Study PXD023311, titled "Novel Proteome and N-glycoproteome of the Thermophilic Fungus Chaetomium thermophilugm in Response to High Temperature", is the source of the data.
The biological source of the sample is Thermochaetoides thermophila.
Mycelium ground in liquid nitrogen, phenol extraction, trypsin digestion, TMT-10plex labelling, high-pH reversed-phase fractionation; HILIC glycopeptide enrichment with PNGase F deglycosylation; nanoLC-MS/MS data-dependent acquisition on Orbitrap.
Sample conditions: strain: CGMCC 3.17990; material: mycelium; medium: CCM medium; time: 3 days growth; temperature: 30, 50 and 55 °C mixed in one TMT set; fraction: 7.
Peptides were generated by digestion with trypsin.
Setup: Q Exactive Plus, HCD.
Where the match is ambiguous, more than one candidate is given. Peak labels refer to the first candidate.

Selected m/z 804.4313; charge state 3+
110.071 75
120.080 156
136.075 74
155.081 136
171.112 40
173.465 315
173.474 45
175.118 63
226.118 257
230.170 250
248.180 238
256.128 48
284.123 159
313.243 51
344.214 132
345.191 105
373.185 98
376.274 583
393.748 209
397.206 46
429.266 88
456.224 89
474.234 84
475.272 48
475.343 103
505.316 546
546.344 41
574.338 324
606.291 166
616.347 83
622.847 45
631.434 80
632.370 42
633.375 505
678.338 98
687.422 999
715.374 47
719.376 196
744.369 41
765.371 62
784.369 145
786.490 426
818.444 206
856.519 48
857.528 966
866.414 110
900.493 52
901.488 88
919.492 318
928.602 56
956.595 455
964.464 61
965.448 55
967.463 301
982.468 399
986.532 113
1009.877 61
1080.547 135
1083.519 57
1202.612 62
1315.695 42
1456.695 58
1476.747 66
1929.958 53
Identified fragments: 120.080 (imm F) | 155.081 (int PG) | 171.112 (int VA) | 226.118 (int PGA) | 230.170 (whole tag) | 373.185 (int PGAF) | 376.274 (y1) | 474.234 (int PGAFT) | 475.272 (b3) | 505.316 (y2) | 546.344 (a4) | 574.338 (b4) | 616.347 (y3-NH3) | 633.375 (y3) | 687.422 (b5) | 784.369 (y4) | 786.490 (b6) | 857.528 (b7) | 928.602 (a8) | 956.595 (b8) | 964.464 (y6-H2O) | 965.448 (y6-NH3) | 982.468 (y6) | 1083.519 (y7)
Top candidate: [TMT6plex]-GTSVLVAVPGAFTPTC[Trioxidation]QEK[TMT6plex]
Posterior probability: 90%
Alternatives: none
PTMs: a TMT 6/10/11-plex tag on the N-terminus, trioxidation on C16 and a TMT 6/10/11-plex tag on K19
Formula: C100[13C]8H177N23[15N]2O34S
Calculated monoisotopic mass: 2410.2820 Da
Error: -4.1 ppm
Intensity explained: 61%
Protein match: Peroxiredoxin AHP1 (AHP1, G0S1P8)
Protein positions: 45-63
Organism: Chaetomium thermophilum
Measured neutral mass: 2410.272 Da
Stretches of unproven order: G1-S3, P9-F12, P14-T15